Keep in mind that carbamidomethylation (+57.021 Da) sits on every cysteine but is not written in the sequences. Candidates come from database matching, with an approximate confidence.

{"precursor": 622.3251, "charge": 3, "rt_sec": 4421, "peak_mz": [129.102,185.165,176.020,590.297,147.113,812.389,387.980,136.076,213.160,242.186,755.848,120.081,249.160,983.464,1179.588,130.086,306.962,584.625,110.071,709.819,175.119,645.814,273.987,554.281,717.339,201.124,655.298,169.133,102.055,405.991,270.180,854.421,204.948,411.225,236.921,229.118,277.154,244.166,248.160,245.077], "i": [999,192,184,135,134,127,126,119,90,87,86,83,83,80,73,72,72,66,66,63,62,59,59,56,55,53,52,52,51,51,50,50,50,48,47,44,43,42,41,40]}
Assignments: 147.113 [y1 +K], 248.160 [y2 +T], 411.225 [y3 +Y], 655.298 [y5 +ED], 854.421 [y7 +AK], 983.464 [y8 +E], 1179.588 [y10 +PV], 590.297 [y10^2], 755.848 [y13^2 +SDE], 812.389 [y14^2 +L], 584.625 [y15^3 +K], 242.186 [b2 +IK], 129.102 [y1-18], 130.086 [y1-17], 645.814 [y11-18^2], 169.133 [b3-18^2], 102.055 [imm E], 136.076 [imm Y]
Likeliest peptide: IKLSDEPVEAKEDYTK
Certainty: very strong, 99%
Other contenders: none in contention
PTMs: none; Chemical formula: C82H133N19O30; Calculated mass: 1863.9466 Da; Mass error: +3.7 ppm; Backbone bonds with an ion: 10 of 15; From protein: Ribonuclease H2 subunit B (RNASEH2B, Q5TBB1); Species: Homo sapiens

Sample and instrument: Sample: Homo sapiens. Experimental condition: strain: primary erythroid progenitor (CFU-E) cells; material: whole cell lysate; clinical group: healthy donor; treatment: unstimulated, growth factor deprived; method: label-free LC-MS/MS, Q Exactive. Proteolysis: trypsin. Tandem mass spectra were obtained by HCD.